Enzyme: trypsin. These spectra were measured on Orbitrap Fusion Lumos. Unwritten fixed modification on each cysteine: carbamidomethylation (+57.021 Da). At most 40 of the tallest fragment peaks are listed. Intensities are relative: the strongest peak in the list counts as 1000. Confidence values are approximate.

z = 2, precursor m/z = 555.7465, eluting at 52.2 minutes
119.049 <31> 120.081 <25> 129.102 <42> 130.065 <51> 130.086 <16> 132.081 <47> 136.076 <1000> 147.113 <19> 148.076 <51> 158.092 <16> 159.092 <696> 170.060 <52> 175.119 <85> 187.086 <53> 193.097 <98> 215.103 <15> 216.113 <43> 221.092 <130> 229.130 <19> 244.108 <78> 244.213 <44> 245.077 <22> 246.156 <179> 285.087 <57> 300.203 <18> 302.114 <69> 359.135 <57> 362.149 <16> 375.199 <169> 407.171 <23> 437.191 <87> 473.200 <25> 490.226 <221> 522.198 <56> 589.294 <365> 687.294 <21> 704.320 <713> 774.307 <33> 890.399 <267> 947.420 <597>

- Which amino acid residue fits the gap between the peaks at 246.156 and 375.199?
  The two peaks differ by 129.043; this matches glutamate (E), residue mass 129.043.

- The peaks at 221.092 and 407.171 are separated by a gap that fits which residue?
  The residue mass of tryptophan (W) is 186.079, which matches the gap of 186.079.

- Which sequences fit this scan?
  1. YGWDVDEAR (confidence 99%)

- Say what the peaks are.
  175.119 = y1, 246.156 = y2, 375.199 = y3, 490.226 = y4, 589.294 = y5, 704.320 = y6, 890.399 = y7, 947.420 = y8, 221.092 = b2, 407.171 = b3, 522.198 = b4, 158.092 = y1-NH3, 229.130 = y2-NH3, 473.200 = y4-NH3, 687.294 = y6-NH3, 437.191 = y7-NH3²⁺, 193.097 = a2, 215.103 = int(DV), 216.113 = int(GW-CO), 244.108 = int(GW), 245.077 = int(DE), 302.114 = int(WD), 359.135 = int(GWD), 136.076 = imm. Y, 159.092 = imm. W

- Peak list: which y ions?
  y1, y2, y3, y4, y5, y6, y7 and y8.

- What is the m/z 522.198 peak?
  m/z 522.198 corresponds to b4, i.e. the first 4 residues (YGWD), charge 1+.